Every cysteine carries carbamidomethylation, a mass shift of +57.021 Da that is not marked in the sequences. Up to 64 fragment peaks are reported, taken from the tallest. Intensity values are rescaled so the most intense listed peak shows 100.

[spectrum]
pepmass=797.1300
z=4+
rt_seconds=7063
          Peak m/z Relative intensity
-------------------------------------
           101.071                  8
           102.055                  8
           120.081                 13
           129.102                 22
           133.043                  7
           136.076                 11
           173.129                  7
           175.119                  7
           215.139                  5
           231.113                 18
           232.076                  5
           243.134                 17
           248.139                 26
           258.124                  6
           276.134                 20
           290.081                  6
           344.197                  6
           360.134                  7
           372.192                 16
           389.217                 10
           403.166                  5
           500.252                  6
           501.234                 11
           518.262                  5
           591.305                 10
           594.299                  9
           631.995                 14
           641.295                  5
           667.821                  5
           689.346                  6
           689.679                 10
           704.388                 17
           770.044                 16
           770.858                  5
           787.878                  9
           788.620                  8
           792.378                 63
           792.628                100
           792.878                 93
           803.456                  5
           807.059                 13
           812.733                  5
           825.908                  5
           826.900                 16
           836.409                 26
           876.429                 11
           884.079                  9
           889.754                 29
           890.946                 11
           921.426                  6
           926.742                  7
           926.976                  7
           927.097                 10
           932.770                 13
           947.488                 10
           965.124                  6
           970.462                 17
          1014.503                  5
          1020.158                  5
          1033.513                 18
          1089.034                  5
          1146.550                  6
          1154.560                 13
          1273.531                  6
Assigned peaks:
101.071 a1
102.055 immonium E
120.081 immonium F
133.043 immonium C(cam)
175.119 y1
215.139 int LE-CO
232.076 int CA
243.134 int LE
248.139 a2
258.124 b2-H2O
276.134 b2
290.081 int EC
360.134 int CAQ
372.192 b3-NH3
389.217 b3
403.166 int LEC
500.252 b4-H2O
501.234 b4-NH3
518.262 b4
591.305 y4
594.299 y14+++
631.995 y15+++
689.346 y17+++
689.679 y17+++ M+1
704.388 y5
770.044 y19+++
792.378 parent-H2O++++
792.628 parent-NH3++++
792.878 parent-NH3++++ M+1
803.456 y6
812.733 y20+++
826.900 y13++
836.409 y21+++
889.754 y22+++
890.946 y14++
932.770 y23+++
947.488 y15++
970.462 y24+++
1033.513 y17++
1089.034 y18-NH3++
1154.560 y19++
1273.531 b11-H2O
Call: QFLECAQNQGDIKLCEGFNEVLKQCR with an M+1 precursor
Confidence in the match: 90%
Mods: only the fixed ones; Elemental formula: C134H214N40O44S3; Calculated mass: 3183.4900 Da; Explained intensity: 79%; Bond coverage: 14 of 25; Protein: Coiled-coil-helix-coiled-coil-helix domain-containing protein 2 (CHCHD2, Q9Y6H1); Species: Homo sapiens; Observed mass: 3184.491 Da (M+1 peak)

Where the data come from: Organism(s): Homo sapiens. Sample conditions: strain: K562; material: cytoplasmic fraction; extract: total protein; method: nanoLC-MS/MS Q Exactive Plus, data-dependent. Protease for the digest: trypsin. The fragmentation method was HCD.